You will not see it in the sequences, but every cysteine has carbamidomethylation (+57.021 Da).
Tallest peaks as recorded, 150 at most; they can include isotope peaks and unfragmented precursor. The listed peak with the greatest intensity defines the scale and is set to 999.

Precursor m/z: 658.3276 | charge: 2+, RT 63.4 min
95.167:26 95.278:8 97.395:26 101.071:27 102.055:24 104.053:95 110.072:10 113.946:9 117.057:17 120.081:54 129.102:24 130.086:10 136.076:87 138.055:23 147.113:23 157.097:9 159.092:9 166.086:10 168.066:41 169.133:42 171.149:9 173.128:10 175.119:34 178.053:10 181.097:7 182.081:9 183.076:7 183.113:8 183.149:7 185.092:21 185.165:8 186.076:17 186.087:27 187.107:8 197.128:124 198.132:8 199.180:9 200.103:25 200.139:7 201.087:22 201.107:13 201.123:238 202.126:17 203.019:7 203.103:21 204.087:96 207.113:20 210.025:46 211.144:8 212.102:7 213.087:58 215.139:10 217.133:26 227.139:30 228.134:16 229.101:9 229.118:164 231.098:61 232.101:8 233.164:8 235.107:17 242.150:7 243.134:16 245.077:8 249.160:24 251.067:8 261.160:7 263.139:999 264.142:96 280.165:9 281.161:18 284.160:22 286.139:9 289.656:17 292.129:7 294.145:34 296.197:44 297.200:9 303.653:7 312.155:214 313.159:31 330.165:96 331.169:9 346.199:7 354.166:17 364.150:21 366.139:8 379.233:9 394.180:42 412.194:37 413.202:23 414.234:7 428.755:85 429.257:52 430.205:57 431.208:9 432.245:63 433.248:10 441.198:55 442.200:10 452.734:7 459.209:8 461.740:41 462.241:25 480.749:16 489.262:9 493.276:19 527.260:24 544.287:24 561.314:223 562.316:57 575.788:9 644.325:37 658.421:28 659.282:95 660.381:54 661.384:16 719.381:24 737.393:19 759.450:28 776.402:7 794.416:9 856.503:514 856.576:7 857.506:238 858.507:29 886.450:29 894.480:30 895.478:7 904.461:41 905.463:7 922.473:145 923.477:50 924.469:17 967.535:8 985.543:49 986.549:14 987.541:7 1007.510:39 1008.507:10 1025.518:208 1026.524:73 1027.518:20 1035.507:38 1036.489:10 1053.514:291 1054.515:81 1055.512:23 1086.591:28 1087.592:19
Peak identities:
263.139  y2
1053.514  b10
1025.518  y9-NH3
922.473  b9
264.142  y2 isotope
104.053  Imm-M
1054.515  b10 isotope
1026.524  y9-NH3 isotope
430.205  b4
120.081  Imm-F
923.477  b9 isotope
394.180  y3
461.740  b9++
904.461  b9-H2O
1035.507  b10-H2O
412.194  b4-H2O
894.480  a9
886.450  y8
101.071  Imm-Q
186.087  int GQ
462.241  b9++ isotope
102.055  a1
719.381  b7-H2O
527.260  b5
1055.512  b10 2nd isotope
493.276  int PPLGQ
737.393  b7
201.107  int MP-CO
166.086  y1
1036.489  b10-NH3
575.788  b11++
431.208  b4 isotope
794.416  b8
229.101  int MP
211.144  int PL
905.463  b9-H2O isotope
303.653  b6-H2O++
895.478  a9 isotope
776.402  b8-H2O
452.734  b9-H2O++
183.149  int PL-CO
Suggested sequence: ESGRPPLGQMPF
Confidence: 0.80
Precursor neutral mass: 1314.641 Da

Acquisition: The analysed material came from Porites lobata. Conditions of this sample: material: coral fragment; extract: host S9 post-mitochondrial protein fraction, tryptic digest. Enzymatic digestion was performed using trypsin. Instrument: Q Exactive, HCD.